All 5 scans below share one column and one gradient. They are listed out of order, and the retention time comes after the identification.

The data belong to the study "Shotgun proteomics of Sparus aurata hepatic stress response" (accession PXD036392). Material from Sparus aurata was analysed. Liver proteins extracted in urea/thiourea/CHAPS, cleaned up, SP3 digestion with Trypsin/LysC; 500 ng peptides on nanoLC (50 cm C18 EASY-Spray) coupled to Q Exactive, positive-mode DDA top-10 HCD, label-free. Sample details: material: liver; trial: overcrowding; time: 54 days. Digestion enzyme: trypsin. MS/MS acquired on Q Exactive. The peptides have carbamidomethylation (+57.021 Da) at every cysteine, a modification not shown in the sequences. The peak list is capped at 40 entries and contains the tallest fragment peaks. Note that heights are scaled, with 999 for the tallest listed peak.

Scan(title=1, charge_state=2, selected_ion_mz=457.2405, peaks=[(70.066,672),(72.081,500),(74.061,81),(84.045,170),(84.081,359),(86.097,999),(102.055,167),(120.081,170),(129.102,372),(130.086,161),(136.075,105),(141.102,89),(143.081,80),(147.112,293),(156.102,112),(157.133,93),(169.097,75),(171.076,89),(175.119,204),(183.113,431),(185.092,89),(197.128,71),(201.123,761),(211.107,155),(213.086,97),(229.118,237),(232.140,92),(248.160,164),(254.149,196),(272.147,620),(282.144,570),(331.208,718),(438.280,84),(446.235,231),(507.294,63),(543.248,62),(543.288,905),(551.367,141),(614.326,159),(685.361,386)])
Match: EVAAPDVGR, probability 99%
Assignments:
175.119 y1
232.140 y2
331.208 y3
446.235 y4
543.288 y5
272.147 y5++
614.326 y6
685.361 y7
229.118 b2
211.107 b2-H2O
282.144 b3-H2O
102.055 a1
201.123 a2
141.102 int(AP-CO)
143.081 int(AA)
169.097 int(AP)
185.092 int(PD-CO)
213.086 int(PD)
70.066 imm P
72.081 imm V
84.045 imm E-H2O
RT (min): 26.8

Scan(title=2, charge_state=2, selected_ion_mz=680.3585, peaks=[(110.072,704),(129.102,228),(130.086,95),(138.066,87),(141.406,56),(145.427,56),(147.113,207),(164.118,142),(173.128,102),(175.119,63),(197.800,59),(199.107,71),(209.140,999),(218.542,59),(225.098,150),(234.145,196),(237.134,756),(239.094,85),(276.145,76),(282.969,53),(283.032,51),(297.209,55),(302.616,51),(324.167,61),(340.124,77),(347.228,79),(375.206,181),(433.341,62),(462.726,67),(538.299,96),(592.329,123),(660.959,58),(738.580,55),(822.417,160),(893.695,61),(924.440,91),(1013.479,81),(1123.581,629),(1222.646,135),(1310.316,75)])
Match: HVSTLTESSALSK, probability 99%
Assignments:
147.113 y1
234.145 y2
347.228 y3
592.329 y6
822.417 y8
1123.581 y11
1222.646 y12
237.134 b2
324.167 b3
538.299 b5
129.102 y1-H2O
130.086 y1-NH3
924.440 b9-H2O
462.726 b9-H2O++
209.140 a2
110.072 imm H
RT (min): 26.3

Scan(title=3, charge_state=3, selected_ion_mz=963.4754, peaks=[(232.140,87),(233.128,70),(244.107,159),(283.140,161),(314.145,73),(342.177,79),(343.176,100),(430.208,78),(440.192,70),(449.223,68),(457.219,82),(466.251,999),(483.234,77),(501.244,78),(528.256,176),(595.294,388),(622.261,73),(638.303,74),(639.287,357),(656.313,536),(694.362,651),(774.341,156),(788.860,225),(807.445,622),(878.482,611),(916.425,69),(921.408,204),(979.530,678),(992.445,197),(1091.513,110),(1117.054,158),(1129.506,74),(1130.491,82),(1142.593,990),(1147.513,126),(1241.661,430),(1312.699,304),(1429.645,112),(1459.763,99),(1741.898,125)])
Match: WGVNAQPYSGSPANFAVYTAIVEPHGR, probability 99%
Assignments:
232.140 y2
466.251 y4
595.294 y5
694.362 y6
807.445 y7
878.482 y8
979.530 y9
1142.593 y10
1241.661 y11
1312.699 y12
1459.763 y13
1741.898 y16
1117.054 y21++
244.107 b2
343.176 b3
457.219 b4
528.256 b5
656.313 b6
916.425 b8
1147.513 b11
1429.645 b14
449.223 y4-NH3
440.192 b4-NH3
638.303 b6-H2O
639.287 b6-NH3
1129.506 b11-H2O
1130.491 b11-NH3
283.140 int(PAN)
314.145 int(NAQ)
342.177 int(GVNA)
430.208 int(PANF)
501.244 int(PANFA)
RT (min): 128.2

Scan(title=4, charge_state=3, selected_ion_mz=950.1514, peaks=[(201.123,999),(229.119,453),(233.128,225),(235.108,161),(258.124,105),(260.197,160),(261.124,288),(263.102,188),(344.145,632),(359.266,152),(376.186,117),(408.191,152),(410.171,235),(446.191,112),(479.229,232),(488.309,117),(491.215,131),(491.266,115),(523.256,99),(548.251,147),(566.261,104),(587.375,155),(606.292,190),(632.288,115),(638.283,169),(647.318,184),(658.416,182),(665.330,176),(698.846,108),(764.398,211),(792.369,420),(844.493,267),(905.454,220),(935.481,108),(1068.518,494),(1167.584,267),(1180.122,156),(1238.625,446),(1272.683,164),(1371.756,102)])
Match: DIDFFIVEFVDHVEEAVWAVEVLK, probability 99%
Assignments:
260.197 y2
359.266 y3
488.309 y4
587.375 y5
658.416 y6
844.493 y7
1272.683 y11
1371.756 y12
229.119 b2
344.145 b3
491.215 b4
638.283 b5
201.123 a2
235.108 int(DF-CO)
258.124 int(WA)
263.102 int(DF)
376.186 int(IDF)
410.171 int(DFF)
523.256 int(IDFF)
RT (min): 158.3

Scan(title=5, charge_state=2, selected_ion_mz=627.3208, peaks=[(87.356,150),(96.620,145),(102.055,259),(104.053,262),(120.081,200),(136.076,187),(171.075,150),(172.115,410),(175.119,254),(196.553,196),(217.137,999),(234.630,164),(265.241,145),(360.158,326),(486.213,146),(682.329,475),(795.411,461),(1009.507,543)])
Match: MIDVIAYSWR, probability 99%
Assignments:
175.119 y1
682.329 y5
795.411 y6
1009.507 y8
360.158 b3
217.137 a2
104.053 imm M
136.076 imm Y
RT (min): 116.4